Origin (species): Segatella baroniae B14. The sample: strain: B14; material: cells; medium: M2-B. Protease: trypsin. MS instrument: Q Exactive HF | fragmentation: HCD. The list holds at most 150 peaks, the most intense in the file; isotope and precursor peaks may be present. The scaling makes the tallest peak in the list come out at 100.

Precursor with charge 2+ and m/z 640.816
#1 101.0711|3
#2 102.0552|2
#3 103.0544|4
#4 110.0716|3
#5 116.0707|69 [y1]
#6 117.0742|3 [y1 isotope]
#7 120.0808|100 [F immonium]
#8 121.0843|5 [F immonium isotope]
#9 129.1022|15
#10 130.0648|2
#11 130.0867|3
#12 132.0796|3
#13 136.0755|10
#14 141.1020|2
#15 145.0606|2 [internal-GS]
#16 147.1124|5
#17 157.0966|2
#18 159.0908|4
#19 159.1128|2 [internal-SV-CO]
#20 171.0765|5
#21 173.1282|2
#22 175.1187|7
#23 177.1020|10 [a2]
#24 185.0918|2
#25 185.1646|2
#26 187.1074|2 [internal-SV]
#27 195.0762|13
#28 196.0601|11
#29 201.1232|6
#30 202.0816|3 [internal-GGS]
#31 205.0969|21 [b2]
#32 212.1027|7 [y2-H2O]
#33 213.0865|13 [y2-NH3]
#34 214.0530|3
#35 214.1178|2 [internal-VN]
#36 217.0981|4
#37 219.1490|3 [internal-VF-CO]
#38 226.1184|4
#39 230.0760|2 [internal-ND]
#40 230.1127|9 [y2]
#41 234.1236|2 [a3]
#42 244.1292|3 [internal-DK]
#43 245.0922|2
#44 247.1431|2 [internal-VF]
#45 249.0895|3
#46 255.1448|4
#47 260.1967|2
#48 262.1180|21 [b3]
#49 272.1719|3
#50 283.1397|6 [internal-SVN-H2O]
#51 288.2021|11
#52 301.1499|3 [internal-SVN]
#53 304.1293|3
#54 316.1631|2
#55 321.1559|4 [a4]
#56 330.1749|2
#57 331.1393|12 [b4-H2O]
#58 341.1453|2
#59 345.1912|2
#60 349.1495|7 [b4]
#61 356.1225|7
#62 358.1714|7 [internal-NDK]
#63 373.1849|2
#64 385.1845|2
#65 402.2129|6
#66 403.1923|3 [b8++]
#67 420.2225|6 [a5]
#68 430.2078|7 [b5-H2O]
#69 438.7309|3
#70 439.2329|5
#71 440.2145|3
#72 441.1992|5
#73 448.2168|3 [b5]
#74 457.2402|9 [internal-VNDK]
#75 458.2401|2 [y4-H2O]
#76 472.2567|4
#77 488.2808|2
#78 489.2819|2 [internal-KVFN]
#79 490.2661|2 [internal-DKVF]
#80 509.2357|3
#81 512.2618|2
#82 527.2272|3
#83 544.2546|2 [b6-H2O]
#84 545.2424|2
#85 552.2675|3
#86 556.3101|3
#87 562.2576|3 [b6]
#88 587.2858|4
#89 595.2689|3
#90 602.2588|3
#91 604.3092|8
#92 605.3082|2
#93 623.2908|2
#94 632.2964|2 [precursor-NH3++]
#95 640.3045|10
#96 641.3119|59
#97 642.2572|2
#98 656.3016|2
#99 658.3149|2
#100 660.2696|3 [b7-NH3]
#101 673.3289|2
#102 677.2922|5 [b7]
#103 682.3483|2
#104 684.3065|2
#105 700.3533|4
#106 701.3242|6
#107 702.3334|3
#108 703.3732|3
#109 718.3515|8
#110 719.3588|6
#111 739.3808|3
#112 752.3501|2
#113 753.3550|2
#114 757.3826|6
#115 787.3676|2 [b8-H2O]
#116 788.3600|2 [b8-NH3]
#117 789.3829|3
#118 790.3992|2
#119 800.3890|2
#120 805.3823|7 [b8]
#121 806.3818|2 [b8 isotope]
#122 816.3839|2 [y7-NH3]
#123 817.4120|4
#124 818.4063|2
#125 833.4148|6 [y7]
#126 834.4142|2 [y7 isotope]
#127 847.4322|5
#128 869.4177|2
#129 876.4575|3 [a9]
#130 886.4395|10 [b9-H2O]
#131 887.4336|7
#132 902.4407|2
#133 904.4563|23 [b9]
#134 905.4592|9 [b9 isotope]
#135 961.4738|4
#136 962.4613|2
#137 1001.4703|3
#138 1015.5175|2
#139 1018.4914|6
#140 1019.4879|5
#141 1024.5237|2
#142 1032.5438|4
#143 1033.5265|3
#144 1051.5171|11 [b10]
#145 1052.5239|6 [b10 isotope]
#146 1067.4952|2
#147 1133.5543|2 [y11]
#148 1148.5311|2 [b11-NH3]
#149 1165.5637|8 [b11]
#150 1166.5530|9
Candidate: FGGSVNDKVFNP
Estimated confidence: 99%
Modified residues: none | Elemental formula: C58H85N15O18 | Calculated mass: 1279.6197 Da | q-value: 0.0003 | Source protein: Outer membrane lipoprotein carrier protein LolA (PBR_1471, D8DTI7) | Species: Segatella baroniae